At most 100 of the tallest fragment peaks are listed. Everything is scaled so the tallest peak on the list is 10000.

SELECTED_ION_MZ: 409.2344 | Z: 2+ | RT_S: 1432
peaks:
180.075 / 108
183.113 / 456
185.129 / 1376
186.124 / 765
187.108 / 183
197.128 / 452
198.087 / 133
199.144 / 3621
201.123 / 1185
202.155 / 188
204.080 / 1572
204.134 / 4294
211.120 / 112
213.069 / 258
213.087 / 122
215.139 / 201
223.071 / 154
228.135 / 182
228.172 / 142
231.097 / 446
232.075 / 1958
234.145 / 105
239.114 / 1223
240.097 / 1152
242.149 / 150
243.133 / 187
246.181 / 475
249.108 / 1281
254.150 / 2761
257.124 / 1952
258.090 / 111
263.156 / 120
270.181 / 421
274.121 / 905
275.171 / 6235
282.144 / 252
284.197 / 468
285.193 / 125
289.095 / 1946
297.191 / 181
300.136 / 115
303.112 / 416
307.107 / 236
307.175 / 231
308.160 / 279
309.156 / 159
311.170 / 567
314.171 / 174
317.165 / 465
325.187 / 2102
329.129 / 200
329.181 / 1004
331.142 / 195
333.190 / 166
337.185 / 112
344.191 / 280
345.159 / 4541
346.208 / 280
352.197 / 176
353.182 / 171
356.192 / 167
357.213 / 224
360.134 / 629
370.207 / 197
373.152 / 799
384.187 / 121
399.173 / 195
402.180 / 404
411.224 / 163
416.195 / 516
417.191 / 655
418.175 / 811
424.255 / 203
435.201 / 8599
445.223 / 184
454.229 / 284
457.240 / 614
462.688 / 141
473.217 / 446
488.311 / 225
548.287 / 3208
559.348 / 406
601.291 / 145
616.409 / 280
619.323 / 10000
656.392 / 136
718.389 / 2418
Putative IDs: {"VVALC(+57.02)AGK": "firm"}
Error: +1.8 ppm
Backbone bonds with an ion: 6 of 7
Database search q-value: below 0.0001
From protein: Flagellar attachment zone protein 1 conserved domain-containing protein (LMXM_26_1960, E9AYH6)
Peak assignments: [(204.134, "y2"), (275.171, "y3"), (435.201, "y4"), (548.287, "y5"), (619.323, "y6"), (718.389, "y7"), (199.144, "b2"), (270.181, "b3"), (186.124, "y2-H2O"), (187.108, "y2-NH3"), (417.191, "y4-H2O"), (418.175, "y4-NH3"), (185.129, "AL internal"), (204.080, "C(+57.02)A-CO internal"), (232.075, "C(+57.02)A internal"), (274.121, "LC(+57.02) internal"), (284.197, "VAL internal"), (289.095, "C(+57.02)AG internal"), (345.159, "ALC(+57.02) internal"), (402.180, "LC(+57.02)AG internal"), (416.195, "ALC(+57.02)A internal")]

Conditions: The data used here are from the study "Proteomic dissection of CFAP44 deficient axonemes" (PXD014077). The material is from Leishmania mexicana MHOM/GT/2001/U1103. The sample: strain: MHOM/GT/2001/U1103 Cas9 T7; material: flagellar skeletons (axonemes) of promastigotes; genotype: parental (Cas9 T7); extract: detergent- and salt-insoluble flagellar skeleton fraction. The protease used was trypsin. Acquisition details: instrument Q Exactive, fragmentation HCD.